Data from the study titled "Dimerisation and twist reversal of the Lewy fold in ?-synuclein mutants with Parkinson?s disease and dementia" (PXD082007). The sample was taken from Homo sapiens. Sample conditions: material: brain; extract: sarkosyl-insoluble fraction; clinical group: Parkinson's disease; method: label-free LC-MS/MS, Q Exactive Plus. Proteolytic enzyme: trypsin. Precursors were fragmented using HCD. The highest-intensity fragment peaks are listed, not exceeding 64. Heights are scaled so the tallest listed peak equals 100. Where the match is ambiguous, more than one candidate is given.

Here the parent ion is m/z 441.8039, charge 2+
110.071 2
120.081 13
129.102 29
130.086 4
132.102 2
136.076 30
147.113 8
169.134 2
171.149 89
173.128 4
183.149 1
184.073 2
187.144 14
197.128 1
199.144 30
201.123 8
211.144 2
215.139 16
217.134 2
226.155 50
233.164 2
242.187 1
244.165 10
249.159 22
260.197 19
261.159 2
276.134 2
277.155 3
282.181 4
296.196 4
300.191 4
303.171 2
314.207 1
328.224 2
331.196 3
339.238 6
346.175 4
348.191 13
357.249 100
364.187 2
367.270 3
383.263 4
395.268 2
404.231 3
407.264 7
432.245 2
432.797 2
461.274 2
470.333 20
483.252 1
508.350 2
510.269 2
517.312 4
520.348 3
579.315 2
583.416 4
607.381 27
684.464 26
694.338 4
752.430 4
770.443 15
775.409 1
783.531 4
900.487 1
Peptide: VVTIIPKI
Chance of being right: 99%
Molecular formula: C43H79N9O10
Calculated mass: 881.5950 Da
Bonds covered: 7 of 7
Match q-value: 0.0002
Protein's organism: Homo sapiens
Neutral mass: 881.593 Da
Stretches of unproven order: none
Ion assignments:
110.071 2 none
120.081 13 none
129.102 29 none
130.086 4 none
132.102 2 y1
136.076 30 none
147.113 8 none
169.134 2 none
171.149 89 a2
173.128 4 int VT-CO
183.149 1 int IP-CO
184.073 2 none
187.144 14 int TI-CO
197.128 1 int TI-H2O
199.144 30 b2
201.123 8 int VT
211.144 2 int IP
215.139 16 int TI
217.134 2 none
226.155 50 int PK
233.164 2 none
242.187 1 y2-H2O
244.165 10 none
249.159 22 none
260.197 19 y2
261.159 2 none
276.134 2 none
277.155 3 none
282.181 4 b3-H2O
296.196 4 int VTI-H2O
300.191 4 b3
303.171 2 none
314.207 1 int VTI
328.224 2 int TII
331.196 3 none
339.238 6 y3-H2O
346.175 4 none
348.191 13 none
357.249 100 y3
364.187 2 none
367.270 3 none
383.263 4 y7-H2O++
395.268 2 b4-H2O
404.231 3 none
407.264 7 none
432.245 2 none
432.797 2 precursor-H2O++
461.274 2 none
470.333 20 y4
483.252 1 none
508.350 2 b5-H2O
510.269 2 none
517.312 4 none
520.348 3 none
579.315 2 none
583.416 4 y5
607.381 27 none
684.464 26 y6
694.338 4 none
752.430 4 none
770.443 15 none
775.409 1 none
783.531 4 y7
900.487 1 none
Likely interfering peptide: LYSLFLK, charge 2, m/z 442.27; its peaks: y1 147.113, b2 277.155, b3 364.187, y3 407.264, y4 520.348, y5 607.381, y6 770.443